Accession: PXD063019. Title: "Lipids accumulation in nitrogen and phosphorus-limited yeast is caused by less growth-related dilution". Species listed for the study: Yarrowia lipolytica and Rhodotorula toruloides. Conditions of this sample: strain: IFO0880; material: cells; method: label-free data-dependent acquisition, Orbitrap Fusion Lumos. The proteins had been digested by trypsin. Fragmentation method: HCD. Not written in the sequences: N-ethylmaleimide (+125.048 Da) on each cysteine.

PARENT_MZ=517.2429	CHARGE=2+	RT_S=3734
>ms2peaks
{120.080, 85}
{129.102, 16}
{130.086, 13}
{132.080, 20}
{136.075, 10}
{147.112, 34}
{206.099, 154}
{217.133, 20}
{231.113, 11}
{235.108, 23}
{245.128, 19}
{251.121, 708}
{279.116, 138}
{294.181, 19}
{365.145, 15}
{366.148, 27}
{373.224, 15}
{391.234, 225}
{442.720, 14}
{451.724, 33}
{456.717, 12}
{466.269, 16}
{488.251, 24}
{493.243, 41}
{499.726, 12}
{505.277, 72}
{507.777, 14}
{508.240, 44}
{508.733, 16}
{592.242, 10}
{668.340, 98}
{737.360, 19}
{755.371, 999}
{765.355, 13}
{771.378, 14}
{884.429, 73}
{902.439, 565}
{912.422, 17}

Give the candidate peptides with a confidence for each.
MFSYNPFK 0.99

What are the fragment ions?
| m/z | ion |
|---|---|
| 120.080 | immonium F |
| 129.102 | y1-H2O |
| 130.086 | y1-NH3 |
| 136.075 | immonium Y |
| 147.112 | y1 |
| 217.133 | int. PF-CO |
| 235.108 | int. FS |
| 245.128 | int. PF |
| 251.121 | a2 |
| 279.116 | b2 |
| 294.181 | y2 |
| 365.145 | int. SYN |
| 366.148 | b3 |
| 373.224 | y3-H2O |
| 391.234 | y3 |
| 442.720 | y7-H2O^2 |
| 451.724 | y7^2 |
| 488.251 | y4-NH3 |
| 505.277 | y4 |
| 508.240 | prec-H2O^2 |
| 508.733 | prec-NH3^2 |
| 668.340 | y5 |
| 737.360 | y6-H2O |
| 755.371 | y6 |
| 884.429 | y7-H2O |
| 902.439 | y7 |